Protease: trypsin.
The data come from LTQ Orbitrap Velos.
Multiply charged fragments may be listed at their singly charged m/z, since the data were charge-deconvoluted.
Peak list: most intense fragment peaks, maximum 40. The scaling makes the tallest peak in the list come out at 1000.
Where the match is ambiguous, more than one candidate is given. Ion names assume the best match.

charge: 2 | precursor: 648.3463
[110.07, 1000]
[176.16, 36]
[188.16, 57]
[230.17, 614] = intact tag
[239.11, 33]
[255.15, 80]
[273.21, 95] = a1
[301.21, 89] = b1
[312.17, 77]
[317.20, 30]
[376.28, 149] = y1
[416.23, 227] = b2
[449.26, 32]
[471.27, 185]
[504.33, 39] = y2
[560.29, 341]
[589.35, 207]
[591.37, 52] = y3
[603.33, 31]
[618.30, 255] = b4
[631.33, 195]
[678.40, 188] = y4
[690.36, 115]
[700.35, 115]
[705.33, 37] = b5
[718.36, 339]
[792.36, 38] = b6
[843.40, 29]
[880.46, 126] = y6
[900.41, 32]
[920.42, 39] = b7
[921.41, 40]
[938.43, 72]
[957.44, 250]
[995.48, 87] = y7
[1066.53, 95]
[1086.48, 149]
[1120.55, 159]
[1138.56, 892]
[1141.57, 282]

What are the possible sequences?
1) (tmt)-ADSDSSQK(tmt) (99%)

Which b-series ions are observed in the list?
b1, b2, b4, b5, b6 and b7.

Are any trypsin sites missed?
No, none.

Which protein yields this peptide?
Rho guanine nucleotide exchange factor 2 (Arhgef2, Q60875), residues 716 to 723.

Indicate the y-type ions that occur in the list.
y1, y2, y3, y4, y6 and y7.